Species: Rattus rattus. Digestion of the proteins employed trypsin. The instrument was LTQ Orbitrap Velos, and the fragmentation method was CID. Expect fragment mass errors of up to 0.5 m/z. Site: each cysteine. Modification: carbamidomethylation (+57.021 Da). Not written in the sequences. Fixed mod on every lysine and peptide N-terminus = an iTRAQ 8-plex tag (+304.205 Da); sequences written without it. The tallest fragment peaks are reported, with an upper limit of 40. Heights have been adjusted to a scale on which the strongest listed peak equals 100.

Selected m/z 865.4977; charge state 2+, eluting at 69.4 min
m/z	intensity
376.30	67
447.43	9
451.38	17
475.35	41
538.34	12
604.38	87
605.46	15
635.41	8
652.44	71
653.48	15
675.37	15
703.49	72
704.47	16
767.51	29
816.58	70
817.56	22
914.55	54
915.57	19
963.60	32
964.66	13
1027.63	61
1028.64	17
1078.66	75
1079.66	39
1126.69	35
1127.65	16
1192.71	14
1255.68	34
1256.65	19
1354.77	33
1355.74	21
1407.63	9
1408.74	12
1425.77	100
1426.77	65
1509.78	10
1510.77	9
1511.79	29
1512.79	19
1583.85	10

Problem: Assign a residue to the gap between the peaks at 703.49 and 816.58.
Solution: The separation is 113.09, consistent with leucine or isoleucine (L/I) at residue mass 113.08.

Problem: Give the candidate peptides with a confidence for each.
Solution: AVEVLFDNSK (confidence 99%)

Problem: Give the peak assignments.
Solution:
b(3) 604.38
b(7) 1078.66
b(4) 703.49
y(3) 652.44
b(5) 816.58
b(1) 376.30
y(6) 1027.63
y(5) 914.55
b(2) 475.35
b(7) 13C 1079.66
y(7) 1126.69
y(8) 1255.68
y(9) 1354.77
b(6) 963.60
y(4) 767.51
b(5) 13C 817.56
y(9) 13C 1355.74
y(8) 13C 1256.65
y(5) 13C 915.57
y(1) 451.38
y(6) 13C 1028.64
b(4) 13C 704.47
y(7) 13C 1127.65
b(3) 13C 605.46
y(3) 13C 653.48
b(8) 1192.71
b(6) 13C 964.66
y(2) 538.34
a(2) 447.43
y(3)-NH3 635.41

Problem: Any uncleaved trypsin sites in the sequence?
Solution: Count: 0.